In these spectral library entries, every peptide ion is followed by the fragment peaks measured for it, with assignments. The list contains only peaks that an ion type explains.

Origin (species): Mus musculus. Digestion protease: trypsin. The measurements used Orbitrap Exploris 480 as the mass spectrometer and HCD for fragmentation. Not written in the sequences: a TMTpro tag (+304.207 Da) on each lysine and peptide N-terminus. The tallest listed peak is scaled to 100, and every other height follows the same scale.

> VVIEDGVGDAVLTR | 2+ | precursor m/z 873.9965
158.09 → 3 y1-NH3
175.12 → 27 y1
215.14 → 3 int(LT)
259.14 → 7 y2-NH3
276.17 → 4 y2
305.21 → 16 tag ion
372.22 → 6 y3-NH3
376.29 → 16 a1
389.25 → 2 y3
404.28 → 46 b1
475.35 → 3 a2
488.32 → 2 y4
503.35 → 26 b2
559.35 → 88 y5
588.44 → 2 a3
616.43 → 13 b3
657.35 → 3 y6-NH3
674.38 → 3 y6
731.40 → 3 y7
745.47 → 8 b4
830.47 → 3 y8
860.50 → 15 b5
864.99 → 2 prec-H2O^2
887.49 → 100 y9
917.52 → 12 b6
1002.52 → 12 y10
1016.59 → 5 b7
1113.55 → 2 y11-H2O
1131.56 → 14 y11
1188.64 → 8 b9
1244.64 → 16 y12
1259.67 → 4 b10
1343.71 → 27 y13
Est. probability: 0.99

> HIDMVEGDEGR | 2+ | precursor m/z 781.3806
158.09 → 15 y1-NH3
175.12 → 25 y1
215.11 → 7 y2-NH3
232.14 → 42 y2
302.10 → 5 int(EGD)
305.21 → 15 tag ion
343.17 → 6 y3-H2O
344.15 → 4 y3-NH3
360.16 → 4 int(IDM)
361.18 → 90 y3
414.28 → 27 a1
442.27 → 46 b1
450.75 → 4 b5^2
459.18 → 4 y4-NH3
476.21 → 5 y4
527.36 → 4 a2
533.23 → 47 y5
555.35 → 12 b2
662.27 → 9 y6
670.38 → 35 b3
761.34 → 9 y7
801.42 → 15 b4
872.49 → 4 a5
874.37 → 4 y8-H2O
892.38 → 100 y8
900.49 → 10 b5
990.38 → 6 y9-NH3
1007.40 → 25 y9
1029.53 → 9 b6
1120.49 → 35 y10
1201.58 → 9 b8
Est. probability: 0.99